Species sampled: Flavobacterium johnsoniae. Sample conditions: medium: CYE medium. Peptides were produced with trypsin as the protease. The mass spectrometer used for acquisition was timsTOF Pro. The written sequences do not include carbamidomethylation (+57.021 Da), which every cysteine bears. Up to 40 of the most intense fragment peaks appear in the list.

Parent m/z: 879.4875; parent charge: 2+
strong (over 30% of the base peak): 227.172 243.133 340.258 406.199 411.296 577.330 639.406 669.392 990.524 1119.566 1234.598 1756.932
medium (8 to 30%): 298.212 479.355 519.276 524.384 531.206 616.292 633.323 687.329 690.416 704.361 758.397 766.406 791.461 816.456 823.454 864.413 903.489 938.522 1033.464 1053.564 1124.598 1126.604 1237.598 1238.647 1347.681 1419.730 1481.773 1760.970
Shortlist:
#1 ILLAIDESSFPLGTGPK | confident
Modifications: none; Chemical formula: C81H132N18O25; Calculated mass: 1756.9611 Da; Mass error: -0.4 ppm; Matched intensity: 49%; Backbone bonds with an ion: 9 of 16; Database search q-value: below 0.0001; Protein match: Trehalose utilisation (SAMN05444388_10434, A0A1M5M3B7); Residues: 201-217; Protein's organism: Flavobacterium johnsoniae; Neutral mass: 1756.960 Da
Interpreted peaks: 669.392 y7, 816.456 y8, 903.489 y9, 990.524 y10, 1119.566 y11, 1234.598 y12, 1347.681 y13, 766.406 y15++, 227.172 b2, 340.258 b3, 411.296 b4, 524.384 b5, 639.406 b6, 298.212 internal LLA